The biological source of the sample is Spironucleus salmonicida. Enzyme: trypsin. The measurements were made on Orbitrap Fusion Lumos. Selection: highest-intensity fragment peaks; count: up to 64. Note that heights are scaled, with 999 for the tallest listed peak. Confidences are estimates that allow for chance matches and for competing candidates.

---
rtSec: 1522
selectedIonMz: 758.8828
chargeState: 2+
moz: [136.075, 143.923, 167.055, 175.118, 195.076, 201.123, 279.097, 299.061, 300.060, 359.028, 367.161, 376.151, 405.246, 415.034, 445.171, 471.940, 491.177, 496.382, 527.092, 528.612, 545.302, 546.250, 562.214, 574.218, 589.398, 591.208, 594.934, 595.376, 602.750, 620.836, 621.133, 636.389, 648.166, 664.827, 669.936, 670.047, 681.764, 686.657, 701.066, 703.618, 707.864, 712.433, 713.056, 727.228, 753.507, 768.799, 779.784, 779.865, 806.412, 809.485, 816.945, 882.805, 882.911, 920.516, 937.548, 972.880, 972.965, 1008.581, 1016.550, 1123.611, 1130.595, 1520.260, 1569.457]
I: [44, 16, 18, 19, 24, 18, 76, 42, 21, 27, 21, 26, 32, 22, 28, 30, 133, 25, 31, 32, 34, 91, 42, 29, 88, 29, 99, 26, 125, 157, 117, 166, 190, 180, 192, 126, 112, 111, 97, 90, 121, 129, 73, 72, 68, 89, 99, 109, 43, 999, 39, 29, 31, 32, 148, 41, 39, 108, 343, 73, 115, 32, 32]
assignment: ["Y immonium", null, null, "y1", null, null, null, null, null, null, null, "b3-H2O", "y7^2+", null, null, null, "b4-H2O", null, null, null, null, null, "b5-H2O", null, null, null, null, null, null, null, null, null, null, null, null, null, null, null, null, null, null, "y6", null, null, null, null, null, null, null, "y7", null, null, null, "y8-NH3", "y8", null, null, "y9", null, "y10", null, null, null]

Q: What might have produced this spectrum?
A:
* ETYDAQPPLEVVR | high

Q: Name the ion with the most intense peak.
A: m/z 809.485 = y7; the last 7 residues (PPLEVVR), charge 1+.

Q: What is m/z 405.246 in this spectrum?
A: That peak, m/z 405.246, is y7^2+: the last 7 residues (PPLEVVR), charge 2+.

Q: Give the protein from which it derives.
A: Dynein heavy chain (SS50377_11591, V6LUK7), residues 3045 to 3057.